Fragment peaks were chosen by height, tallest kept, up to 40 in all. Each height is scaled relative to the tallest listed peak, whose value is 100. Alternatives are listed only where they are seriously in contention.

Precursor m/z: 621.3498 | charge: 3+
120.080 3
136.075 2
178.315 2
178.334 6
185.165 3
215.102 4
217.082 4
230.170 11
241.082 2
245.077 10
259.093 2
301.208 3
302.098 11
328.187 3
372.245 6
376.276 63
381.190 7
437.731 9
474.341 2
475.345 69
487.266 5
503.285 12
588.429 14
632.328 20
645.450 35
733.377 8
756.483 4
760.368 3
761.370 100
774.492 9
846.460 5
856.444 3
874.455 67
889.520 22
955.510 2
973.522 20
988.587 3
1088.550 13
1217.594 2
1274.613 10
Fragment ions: 376.276 (y1+ +K[TMT6plex]); 475.345 (y2+ +V); 588.429 (y3+ +L); 645.450 (y4+ +G); 774.492 (y5+ +E); 889.520 (y6+ +D); 988.587 (y7+ +V); 301.208 (b1+ +[TMT6plex]-A); 372.245 (b2+ +A); 503.285 (b3+ +M); 632.328 (b4+ +E); 761.370 (b5+ +E); 874.455 (b6+ +L); 973.522 (b7+ +V); 1088.550 (b8+ +D); 1217.594 (b9+ +E); 1274.613 (b10+ +G); 756.483 (y5-H2O+); 856.444 (b6-H2O+); 955.510 (b7-H2O+); 733.377 (a5+); 846.460 (a6+); 215.102 (int(VD)); 217.082 (int(DE-CO)); 241.082 (int(EE-H2O)); 245.077 (int(DE)); 259.093 (int(EE)); 302.098 (int(DEG)); 328.187 (int(LVD)); 230.170 (tag ion)
Likeliest peptide: [TMT6plex]-AAMEELVDEGLVK[TMT6plex]
Posterior probability: 0.99
Calculated monoisotopic mass: 1861.0272 Da; Explained intensity: 93%; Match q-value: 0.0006; Precursor neutral mass: 1861.028 Da; Specificity: one end was not made by the enzyme

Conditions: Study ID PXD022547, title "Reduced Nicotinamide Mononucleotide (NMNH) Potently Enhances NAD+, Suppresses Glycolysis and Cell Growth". Biological source: Homo sapiens. Digestion protease: trypsin. MS/MS on Orbitrap Fusion Lumos, fragmentation by HCD.